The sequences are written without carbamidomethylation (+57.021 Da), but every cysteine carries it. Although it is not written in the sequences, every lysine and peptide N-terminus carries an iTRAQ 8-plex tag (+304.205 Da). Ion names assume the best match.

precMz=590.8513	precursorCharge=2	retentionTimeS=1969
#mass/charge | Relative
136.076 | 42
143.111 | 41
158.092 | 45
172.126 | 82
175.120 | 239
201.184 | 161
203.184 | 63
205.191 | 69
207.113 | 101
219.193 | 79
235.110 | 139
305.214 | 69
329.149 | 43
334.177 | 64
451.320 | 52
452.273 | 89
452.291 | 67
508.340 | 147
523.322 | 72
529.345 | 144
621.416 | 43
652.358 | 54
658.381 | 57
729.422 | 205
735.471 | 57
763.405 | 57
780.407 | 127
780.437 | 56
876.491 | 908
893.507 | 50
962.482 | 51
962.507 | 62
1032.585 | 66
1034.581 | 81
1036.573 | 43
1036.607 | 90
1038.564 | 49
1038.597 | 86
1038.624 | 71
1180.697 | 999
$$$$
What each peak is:
* 175.120 = y(1)
* 529.345 = y(4)
* 658.381 = y(5)
* 729.422 = y(6)
* 452.273 = b(1)
* 523.322 = b(2)
* 652.358 = b(3)
* 780.407 = b(4)
* 893.507 = b(5)
* 158.092 = y(1)-NH3
* 763.405 = b(4)-NH3
* 876.491 = b(5)-NH3
* 1180.697 = precursor
* 305.214 = cleaved tag
Peptide candidates:
1) FAEQLIR 0.99
Modified residues: only the fixed ones | Precursor error: -3.2 ppm | Share of listed intensity explained: 62% | Bonds covered: 6 of 6 | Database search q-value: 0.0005 | Order not fixed by the main ion series: none

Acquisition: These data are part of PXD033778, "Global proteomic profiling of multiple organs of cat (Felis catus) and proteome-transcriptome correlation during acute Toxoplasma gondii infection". Species sampled: Felis catus. Experimental condition: time: 7 days post-infection. The protease here was trypsin. Recorded on TripleTOF 5600.